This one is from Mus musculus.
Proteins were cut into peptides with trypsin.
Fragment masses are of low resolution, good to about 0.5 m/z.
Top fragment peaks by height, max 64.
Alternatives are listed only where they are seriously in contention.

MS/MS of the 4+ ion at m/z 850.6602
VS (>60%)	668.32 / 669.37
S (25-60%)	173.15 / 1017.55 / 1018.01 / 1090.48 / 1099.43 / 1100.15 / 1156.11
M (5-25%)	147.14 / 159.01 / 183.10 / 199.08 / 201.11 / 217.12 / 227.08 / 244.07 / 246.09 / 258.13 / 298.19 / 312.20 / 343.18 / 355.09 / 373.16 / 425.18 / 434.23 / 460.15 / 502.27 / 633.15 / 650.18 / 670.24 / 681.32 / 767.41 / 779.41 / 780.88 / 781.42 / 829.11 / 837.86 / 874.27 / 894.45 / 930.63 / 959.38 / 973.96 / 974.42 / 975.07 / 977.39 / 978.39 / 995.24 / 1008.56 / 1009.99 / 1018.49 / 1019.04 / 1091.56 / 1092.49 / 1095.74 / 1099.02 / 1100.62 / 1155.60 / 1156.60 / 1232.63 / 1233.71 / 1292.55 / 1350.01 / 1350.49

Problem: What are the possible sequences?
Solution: LSEDQEDC(cam)ILYSSWLAEKHTNLVPHGTEK
Probability correct: 99%

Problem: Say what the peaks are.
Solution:
y1: 147.14
imm. W: 159.01
a2: 173.15
b2-H2O: 183.10
b2: 201.11
y2-H2O: 258.13
b3-H2O: 312.20
y4: 434.23
y6: 668.32
y7: 767.41
y14(2+): 780.88
y16(2+): 930.63
b8-H2O: 959.38
y17(2+): 973.96
b8: 977.39
b8+i: 978.39
y18-H2O(2+) or b26(3+): 1008.56
y18(2+): 1017.55
b9: 1090.48
b9+i: 1091.56
y10: 1095.74
y19(2+): 1099.43
y20(2+): 1155.60
y11: 1232.63
y23(2+): 1350.01

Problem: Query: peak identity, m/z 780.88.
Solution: m/z 780.88 is assigned as y14(2+), that is, the last 14 residues (AEKHTNLVPHGTEK), charge 2+.

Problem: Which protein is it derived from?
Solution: Murinoglobulin-1 (Mug1, P28665), residues 627 to 655.